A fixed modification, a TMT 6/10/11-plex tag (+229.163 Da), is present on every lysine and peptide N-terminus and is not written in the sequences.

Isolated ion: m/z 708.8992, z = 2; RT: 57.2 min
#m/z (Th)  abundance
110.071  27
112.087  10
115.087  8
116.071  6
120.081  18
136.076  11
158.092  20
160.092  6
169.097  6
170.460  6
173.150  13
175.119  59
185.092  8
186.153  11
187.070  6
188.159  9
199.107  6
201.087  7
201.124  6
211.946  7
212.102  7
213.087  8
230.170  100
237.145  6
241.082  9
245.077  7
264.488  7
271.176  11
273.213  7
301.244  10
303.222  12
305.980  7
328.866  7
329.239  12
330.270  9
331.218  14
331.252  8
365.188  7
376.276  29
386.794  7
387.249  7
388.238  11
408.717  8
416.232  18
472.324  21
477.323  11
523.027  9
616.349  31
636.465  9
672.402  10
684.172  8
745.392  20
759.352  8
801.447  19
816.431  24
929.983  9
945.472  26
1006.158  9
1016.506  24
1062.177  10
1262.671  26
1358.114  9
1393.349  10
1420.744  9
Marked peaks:
175.119	y1
472.324	y4
672.402	y6
801.447	y7
331.218	b1
388.238	b2
616.349	b4
745.392	b5
816.431	b6
945.472	b7
1016.506	b8
158.092	y1-NH3
271.176	y2-NH3
303.222	a1
112.087	Imm-R-NH3
230.170	tag ion
Candidate peptides:
- TGIDEAEALIR: 99%
Modifications: only the fixed ones
Molecular formula: C58[13C]4H106N15[15N]O21
Error: +1.1 ppm
Explained intensity: 47%
Bonds covered: 8 of 10
Protein's organism: Pisum sativum
Precursor neutral mass: 1415.784 Da
Stretches of unproven order: I3-D4

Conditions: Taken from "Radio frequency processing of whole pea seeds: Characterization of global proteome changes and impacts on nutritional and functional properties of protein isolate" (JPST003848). Species: Lathyrus oleraceus subsp. oleraceus. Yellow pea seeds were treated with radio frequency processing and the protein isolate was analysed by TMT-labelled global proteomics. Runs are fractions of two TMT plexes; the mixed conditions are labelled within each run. Sample details: material: seed protein isolate. Digested with trypsin. Fragment spectra were generated by HCD and measured on Q Exactive.